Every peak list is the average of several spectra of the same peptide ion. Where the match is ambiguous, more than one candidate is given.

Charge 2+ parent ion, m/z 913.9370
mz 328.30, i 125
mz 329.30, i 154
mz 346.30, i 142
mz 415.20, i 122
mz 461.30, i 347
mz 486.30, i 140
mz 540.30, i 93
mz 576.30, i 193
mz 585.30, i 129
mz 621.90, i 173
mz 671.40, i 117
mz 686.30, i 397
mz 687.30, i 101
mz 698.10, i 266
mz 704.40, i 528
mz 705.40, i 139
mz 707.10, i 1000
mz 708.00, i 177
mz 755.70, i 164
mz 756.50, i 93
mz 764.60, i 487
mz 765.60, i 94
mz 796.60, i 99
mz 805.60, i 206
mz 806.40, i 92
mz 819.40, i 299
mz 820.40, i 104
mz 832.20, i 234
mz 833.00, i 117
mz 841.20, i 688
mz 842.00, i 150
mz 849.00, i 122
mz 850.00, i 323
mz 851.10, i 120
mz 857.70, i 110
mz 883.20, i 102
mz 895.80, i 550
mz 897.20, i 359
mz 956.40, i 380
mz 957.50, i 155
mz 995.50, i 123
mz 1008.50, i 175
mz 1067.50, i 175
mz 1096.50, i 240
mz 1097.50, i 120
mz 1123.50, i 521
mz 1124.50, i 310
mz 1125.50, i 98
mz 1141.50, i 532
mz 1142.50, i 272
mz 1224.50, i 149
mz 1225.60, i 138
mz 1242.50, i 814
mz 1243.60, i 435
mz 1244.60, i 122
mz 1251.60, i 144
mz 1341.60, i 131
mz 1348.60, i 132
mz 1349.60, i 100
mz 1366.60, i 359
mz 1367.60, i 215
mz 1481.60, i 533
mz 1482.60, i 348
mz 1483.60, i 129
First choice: LWDAVTGQHDKDDQAK
ID confidence: near certain
Modified residues: none
Monoisotopic mass: 1825.8595 Da
Matched intensity: 64%
Cleavages seen: 11 of 15
Organism: Escherichia coli
Residues the ladder does not order: L1-W2, G7-Q8, Q14-K16
Fragment ions:
  707.10 y13(2+)
  1242.50 y11
  1481.60 b13
  1141.50 y10
  704.40 y6
  1123.50 b10
  764.60 y14(2+)
  1243.60 y11 13C
  686.30 b6
  956.40 y8
  1366.60 b12
  1482.60 b13 13C
  461.30 y4
  1124.50 b10 13C
  819.40 y7
  1142.50 y10 13C
  1367.60 b12 13C
  576.30 y5
  1008.50 b9
  621.90 y11(2+)
  957.50 y8 13C
  1224.50 y11-H2O
  1251.60 b11
  346.30 y3
  486.30 b4
  705.40 y6 13C
  1225.60 y11-H2O 13C
  1348.60 b12-H2O
  1341.60 y12
  585.30 b5
  415.20 b3
  671.40 y12(2+)
  820.40 y7 13C

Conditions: The sample was prepared from Escherichia coli. The spectra were recorded with CID fragmentation. Fragment m/z values are accurate only to about 0.5.